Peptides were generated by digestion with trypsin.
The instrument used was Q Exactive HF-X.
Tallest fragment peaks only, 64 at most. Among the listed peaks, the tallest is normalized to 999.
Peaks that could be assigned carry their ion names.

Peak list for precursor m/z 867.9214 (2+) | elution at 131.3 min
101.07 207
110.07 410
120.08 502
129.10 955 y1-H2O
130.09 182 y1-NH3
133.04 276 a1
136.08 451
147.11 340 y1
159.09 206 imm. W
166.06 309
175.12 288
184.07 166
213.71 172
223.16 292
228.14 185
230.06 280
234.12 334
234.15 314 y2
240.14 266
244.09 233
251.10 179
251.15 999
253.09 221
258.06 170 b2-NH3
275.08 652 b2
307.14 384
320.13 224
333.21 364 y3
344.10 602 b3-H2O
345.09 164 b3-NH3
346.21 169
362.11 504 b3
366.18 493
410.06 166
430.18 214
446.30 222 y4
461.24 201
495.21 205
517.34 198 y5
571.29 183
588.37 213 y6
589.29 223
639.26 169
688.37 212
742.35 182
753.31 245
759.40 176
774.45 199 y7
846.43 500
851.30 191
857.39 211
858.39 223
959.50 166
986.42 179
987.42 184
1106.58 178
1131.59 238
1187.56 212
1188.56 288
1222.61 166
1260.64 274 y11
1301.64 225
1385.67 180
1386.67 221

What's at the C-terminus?
Lysine (K)

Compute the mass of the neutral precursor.
It comes to 1733.828 Da, via (m/z − 1.00728) × 2.

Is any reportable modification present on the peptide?
Yes, this peptide carries carbamidomethylation on C1.

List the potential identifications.
C[+57.0215]NSIEDLEWAAIVSK (99%)

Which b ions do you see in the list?
b2 and b3.

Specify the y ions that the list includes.
y1, y2, y3, y4, y5, y6, y7 and y11.

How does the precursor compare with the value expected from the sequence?
Using the theoretical m/z of 867.9220, one obtains an error of -0.7 ppm.